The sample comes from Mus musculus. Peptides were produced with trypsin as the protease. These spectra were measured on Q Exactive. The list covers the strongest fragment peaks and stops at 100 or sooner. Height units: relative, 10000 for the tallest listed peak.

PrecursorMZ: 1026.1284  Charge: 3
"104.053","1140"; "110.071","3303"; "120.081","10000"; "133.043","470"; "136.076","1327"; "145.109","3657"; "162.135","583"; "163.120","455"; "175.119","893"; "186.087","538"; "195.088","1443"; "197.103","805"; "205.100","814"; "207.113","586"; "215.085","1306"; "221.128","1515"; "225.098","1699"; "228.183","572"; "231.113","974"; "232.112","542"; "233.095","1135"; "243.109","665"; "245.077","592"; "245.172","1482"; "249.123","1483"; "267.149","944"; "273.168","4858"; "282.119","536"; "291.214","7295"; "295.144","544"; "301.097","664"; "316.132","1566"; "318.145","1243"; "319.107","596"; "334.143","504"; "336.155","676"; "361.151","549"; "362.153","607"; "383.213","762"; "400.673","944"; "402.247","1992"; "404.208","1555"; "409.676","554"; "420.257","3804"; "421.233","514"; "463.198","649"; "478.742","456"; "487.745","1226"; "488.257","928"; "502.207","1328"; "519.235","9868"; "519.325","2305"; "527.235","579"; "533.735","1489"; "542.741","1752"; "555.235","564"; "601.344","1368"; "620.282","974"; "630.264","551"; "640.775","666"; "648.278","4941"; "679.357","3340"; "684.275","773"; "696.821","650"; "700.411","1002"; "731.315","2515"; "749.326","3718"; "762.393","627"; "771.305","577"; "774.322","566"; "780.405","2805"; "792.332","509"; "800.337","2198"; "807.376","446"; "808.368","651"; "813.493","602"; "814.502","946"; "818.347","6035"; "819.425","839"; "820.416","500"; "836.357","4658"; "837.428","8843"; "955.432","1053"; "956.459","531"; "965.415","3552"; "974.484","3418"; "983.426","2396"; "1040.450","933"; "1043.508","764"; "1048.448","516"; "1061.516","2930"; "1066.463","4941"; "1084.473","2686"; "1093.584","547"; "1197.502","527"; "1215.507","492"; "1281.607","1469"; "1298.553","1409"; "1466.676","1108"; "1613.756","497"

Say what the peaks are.
291.214 = y1 +K[iTRAQ4plex] | 420.257 = y2 +E | 519.325 = y3 +V | 679.357 = y4 +C[Carbamidomethyl] | 780.405 = y5 +T | 837.428 = y6 +G | 974.484 = y7 +H | 487.745 = y7++ | 1061.516 = y8 +S | 1281.607 = y10 +GY | 1466.676 = y12 +GQ | 1613.756 = y13 +F | 807.376 = y13++ | 273.168 = b1 +[iTRAQ4plex]-Q | 404.208 = b2 +M | 519.235 = b3 +D | 648.278 = b4 +E | 749.326 = b5 +T | 836.357 = b6 +S | 983.426 = b7 +F | 1084.473 = b8 +T | 1215.507 = b9 +M | 402.247 = y2-H2O | 762.393 = y5-H2O | 478.742 = y7-H2O++ | 1043.508 = y8-H2O | 696.821 = y11-NH3++ | 502.207 = b3-NH3 | 630.264 = b4-H2O | 731.315 = b5-H2O | 818.347 = b6-H2O | 965.415 = b7-H2O | 1066.463 = b8-H2O | 1197.502 = b9-H2O | 1298.553 = b10-H2O | 245.172 = a1 | 620.282 = a4 | 808.368 = a6 | 955.432 = a7 | 186.087 = internal-GQ | 195.088 = internal-HG | 197.103 = internal-SH-CO | 205.100 = internal-TM-CO | 215.085 = internal-TM-H2O | 221.128 = internal-FT-CO | 225.098 = internal-SH | 231.113 = internal-FT-H2O | 233.095 = internal-TM | 243.109 = internal-GQG | 245.077 = internal-DE | 249.123 = internal-FT | 267.149 = internal-FF-CO | 282.119 = internal-SHG | 295.144 = internal-FF | 301.097 = internal-GTC[Carbamidomethyl]-H2O | 316.132 = internal-TMT-H2O | 318.145 = internal-TSF-H2O | 319.107 = internal-GTC[Carbamidomethyl] | 334.143 = internal-TMT | 336.155 = internal-TSF | 361.151 = internal-TC[Carbamidomethyl]V | 527.235 = internal-MTFF | 104.053 = immonium M | 110.071 = immonium H | 120.081 = immonium F | 133.043 = immonium C(cam) | 136.076 = immonium Y | 145.109 = whole tag

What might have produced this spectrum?
[iTRAQ4plex]-QMDETSFTMTFFGQGYSHGTC[Carbamidomethyl]VEK[iTRAQ4plex]
How sure: very high
Not ruled out: nothing close

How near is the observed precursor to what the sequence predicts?
Taking 1026.1291 as the calculated m/z, the error equals -0.7 ppm.

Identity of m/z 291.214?
m/z 291.214 is labelled y1, which refers to the last residue (K), charge 1+.

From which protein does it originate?
Saccharopine dehydrogenase-like oxidoreductase (Sccpdh, Q8R127), residues 330 to 353.

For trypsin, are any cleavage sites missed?
It has none.